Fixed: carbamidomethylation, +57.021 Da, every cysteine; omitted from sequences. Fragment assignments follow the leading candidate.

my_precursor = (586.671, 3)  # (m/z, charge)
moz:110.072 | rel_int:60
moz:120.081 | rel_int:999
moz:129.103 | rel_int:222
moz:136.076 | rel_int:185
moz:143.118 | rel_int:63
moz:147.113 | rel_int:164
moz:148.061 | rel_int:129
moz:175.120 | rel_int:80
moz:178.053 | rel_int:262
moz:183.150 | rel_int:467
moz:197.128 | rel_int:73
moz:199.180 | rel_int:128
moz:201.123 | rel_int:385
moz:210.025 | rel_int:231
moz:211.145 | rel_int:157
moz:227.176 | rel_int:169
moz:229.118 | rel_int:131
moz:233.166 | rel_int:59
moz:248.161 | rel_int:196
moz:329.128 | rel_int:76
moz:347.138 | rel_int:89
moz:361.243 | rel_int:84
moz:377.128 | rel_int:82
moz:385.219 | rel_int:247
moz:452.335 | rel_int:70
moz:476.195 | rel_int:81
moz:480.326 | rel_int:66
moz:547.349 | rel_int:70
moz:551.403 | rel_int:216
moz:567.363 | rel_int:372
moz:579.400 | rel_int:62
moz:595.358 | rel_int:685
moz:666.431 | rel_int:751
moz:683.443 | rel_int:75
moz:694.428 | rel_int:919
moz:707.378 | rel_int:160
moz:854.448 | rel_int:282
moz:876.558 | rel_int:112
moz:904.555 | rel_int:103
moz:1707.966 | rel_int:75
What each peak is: 147.113 (y1), 248.161 (y2), 361.243 (y3), 547.349 (y5), 707.378 (y6), 854.448 (y7), 229.118 (b2), 385.219 (b3), 595.358 (b5), 694.428 (b6), 904.555 (b8), 129.103 (y1-H2O), 201.123 (a2), 567.363 (a5), 666.431 (a6), 183.150 (PI-CO internal), 197.128 (VP internal), 211.145 (PI internal), 329.128 (CSV-H2O internal), 347.138 (CSV internal), 120.081 (Imm-F)
Suggested sequence: DLRPIVPLFCSVLTK, 99%
Calculated monoisotopic mass: 1756.9910 Da | Backbone bonds with an ion: 10 of 14 | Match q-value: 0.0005 | From protein: Presequence protease, mitochondrial (Pitrm1, Q8K411) | Position in protein: 610-624 | Neutral mass: 1756.991 Da | Cleavage: one end was not made by the enzyme

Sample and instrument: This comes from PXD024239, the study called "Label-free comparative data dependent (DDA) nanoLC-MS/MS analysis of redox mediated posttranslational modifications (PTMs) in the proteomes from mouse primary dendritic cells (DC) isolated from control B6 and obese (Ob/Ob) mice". Species sampled: Mus musculus. Enzyme: trypsin. Instrument = Q Exactive HF.